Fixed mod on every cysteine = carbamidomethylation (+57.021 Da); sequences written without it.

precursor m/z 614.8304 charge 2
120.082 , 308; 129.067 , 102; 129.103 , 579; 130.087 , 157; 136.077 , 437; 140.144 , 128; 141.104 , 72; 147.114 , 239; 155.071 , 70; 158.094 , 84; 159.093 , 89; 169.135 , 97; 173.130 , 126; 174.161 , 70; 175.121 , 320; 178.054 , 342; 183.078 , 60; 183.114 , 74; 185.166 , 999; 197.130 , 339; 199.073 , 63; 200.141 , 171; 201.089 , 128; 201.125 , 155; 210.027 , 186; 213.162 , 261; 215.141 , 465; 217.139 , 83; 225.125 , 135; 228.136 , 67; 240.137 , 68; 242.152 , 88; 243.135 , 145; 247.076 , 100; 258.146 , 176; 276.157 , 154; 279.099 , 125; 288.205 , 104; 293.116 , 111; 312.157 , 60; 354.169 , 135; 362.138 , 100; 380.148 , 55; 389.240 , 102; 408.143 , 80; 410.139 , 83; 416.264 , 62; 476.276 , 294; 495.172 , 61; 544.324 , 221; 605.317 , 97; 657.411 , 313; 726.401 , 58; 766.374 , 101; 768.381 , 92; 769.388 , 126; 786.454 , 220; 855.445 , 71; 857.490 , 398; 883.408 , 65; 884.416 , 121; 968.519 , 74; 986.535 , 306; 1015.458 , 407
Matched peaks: 175.121 is y1, 288.205 is y2, 416.264 is y3, 544.324 is y4, 657.411 is y5, 786.454 is y6, 857.490 is y7, 986.535 is y8, 243.135 is b2, 158.094 is y1-NH3, 968.519 is y8-H2O, 225.125 is b2-H2O, 354.169 is b3-H2O, 215.141 is a2
Best candidate: ELEAEIQQLR [almost certain, 99%]
Modified residues: none
Chemical formula: C52H89N15O19
Explained intensity: 27%
Bonds covered: 8 of 9
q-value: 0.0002
From protein: Protein diaphanous homolog 2 (DIAPH2, O60879)
Protein positions: 527-536
Taxon: Homo sapiens
Observed mass: 1227.646 Da
Residues the ladder does not order: E1-L2

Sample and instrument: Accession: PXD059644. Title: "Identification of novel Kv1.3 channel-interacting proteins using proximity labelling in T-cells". The sample originates from Homo sapiens. Experimental condition: strain: Jurkat clone E6-1; material: cells; medium: RPMI-1640 with 10% FBS. Digestion was done with trypsin. The instrument used was Q Exactive. The software merged each recognised isotope cluster into one peak at charge 1.